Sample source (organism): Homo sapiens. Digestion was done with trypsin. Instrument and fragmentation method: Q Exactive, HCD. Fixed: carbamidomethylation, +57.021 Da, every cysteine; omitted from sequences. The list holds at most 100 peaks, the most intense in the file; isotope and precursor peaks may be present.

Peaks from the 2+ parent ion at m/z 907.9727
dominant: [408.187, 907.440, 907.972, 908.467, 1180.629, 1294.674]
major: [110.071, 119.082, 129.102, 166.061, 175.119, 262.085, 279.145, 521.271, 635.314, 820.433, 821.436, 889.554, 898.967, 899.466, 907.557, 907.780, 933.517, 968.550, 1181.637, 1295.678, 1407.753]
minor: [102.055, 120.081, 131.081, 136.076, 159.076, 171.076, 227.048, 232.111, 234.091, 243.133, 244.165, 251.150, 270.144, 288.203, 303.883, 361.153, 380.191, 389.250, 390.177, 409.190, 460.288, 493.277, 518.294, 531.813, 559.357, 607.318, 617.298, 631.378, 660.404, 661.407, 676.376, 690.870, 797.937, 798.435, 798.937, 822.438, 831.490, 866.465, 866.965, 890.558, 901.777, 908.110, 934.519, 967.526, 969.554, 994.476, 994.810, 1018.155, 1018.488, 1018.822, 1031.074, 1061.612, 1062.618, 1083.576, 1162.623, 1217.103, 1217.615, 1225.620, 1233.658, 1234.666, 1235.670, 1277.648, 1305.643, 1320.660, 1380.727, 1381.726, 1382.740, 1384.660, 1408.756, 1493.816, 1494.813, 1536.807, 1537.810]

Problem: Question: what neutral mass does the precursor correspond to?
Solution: Using (m/z − 1.00728) × 2, the mass is 1813.931 Da.

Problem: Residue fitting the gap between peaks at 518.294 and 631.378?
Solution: A residue mass of 113.084, that of leucine or isoleucine (L/I), matches the observed gap of 113.084.

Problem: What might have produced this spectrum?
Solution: (fo)-HLEINPDHSIIETLR - fairly high

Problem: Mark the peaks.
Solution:
* 1180.629 = y10
* 408.187 = b3
* 907.972 = precursor++
* 1294.674 = y11
* 908.467 = precursor++ isotope
* 968.550 = y8
* 279.145 = b2
* 110.071 = imm(H)
* 898.967 = precursor-H2O++
* 166.061 = b1
* 1181.637 = y10 isotope
* 899.466 = precursor-H2O++ isotope
* 1407.753 = y12
* 521.271 = b4
* 175.119 = y1
* 635.314 = b5
* 1295.678 = y11 isotope
* 288.203 = y2
* 251.150 = a2
* 389.250 = y3
* 831.490 = y7
* 380.191 = a3
* 1408.756 = y12 isotope
* 969.554 = y8 isotope
* 1536.807 = y13
* 617.298 = b5-H2O
* 1277.648 = y11-NH3
* 102.055 = imm(E)
* 409.190 = b3 isotope
* 1537.810 = y13 isotope
* 607.318 = a5
* 493.277 = a4
* 1162.623 = y10-H2O
* 390.177 = b3-H2O
* 1083.576 = y9
* 518.294 = y4
* 243.133 = internal LE
* 631.378 = y5

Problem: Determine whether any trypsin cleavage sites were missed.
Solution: No missed sites.

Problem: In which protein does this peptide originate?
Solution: Heat shock protein HSP 90-alpha (HSP90AA1, P07900), residues 633 to 647.